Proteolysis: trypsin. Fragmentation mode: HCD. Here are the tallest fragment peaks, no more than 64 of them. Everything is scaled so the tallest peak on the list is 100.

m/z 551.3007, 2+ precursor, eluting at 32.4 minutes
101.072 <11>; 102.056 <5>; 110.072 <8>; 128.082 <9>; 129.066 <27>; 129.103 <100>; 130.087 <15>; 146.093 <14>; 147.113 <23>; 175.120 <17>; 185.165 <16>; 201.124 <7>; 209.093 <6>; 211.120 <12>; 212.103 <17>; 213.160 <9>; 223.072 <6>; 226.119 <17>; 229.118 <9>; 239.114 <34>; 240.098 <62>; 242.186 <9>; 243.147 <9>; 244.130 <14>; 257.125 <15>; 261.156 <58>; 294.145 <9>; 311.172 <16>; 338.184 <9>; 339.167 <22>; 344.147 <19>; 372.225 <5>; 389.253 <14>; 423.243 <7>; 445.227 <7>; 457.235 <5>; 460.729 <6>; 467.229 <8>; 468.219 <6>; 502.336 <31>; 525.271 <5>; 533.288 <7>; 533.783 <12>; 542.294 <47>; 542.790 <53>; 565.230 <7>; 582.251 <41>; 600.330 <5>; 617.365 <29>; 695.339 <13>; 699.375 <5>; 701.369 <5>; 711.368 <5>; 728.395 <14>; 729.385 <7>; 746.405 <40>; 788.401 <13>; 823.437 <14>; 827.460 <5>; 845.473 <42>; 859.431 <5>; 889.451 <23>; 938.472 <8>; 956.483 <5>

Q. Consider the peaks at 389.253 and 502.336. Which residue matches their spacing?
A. Measured gap 113.083 versus residue mass 113.084: a match to leucine or isoleucine (L/I).

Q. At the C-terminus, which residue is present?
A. Lysine, symbol K.

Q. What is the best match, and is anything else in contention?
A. QQVEDLKNK
Estimated confidence: very high

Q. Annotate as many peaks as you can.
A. a1 at 101.072, imm E at 102.056, y1-H2O at 129.103, y1-NH3 at 130.087, y1 at 147.113, VE-CO internal at 201.124, VE internal at 229.118, b2-H2O at 239.114, b2-NH3 at 240.098, LK internal at 242.186, y2-H2O at 243.147, y2-NH3 at 244.130, b2 at 257.125, y2 at 261.156, b3-H2O at 338.184, b3-NH3 at 339.167, VED internal at 344.147, y3-NH3 at 372.225, y3 at 389.253, y7++ at 423.243, b4-H2O at 467.229, y4 at 502.336, prec-H2O++ at 542.294, prec-NH3++ at 542.790, b5-H2O at 582.251, y5 at 617.365, b6-H2O at 695.339, y6-H2O at 728.395, y6-NH3 at 729.385, y6 at 746.405, b7-H2O at 823.437, y7-H2O at 827.460, y7 at 845.473

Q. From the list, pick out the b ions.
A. b2.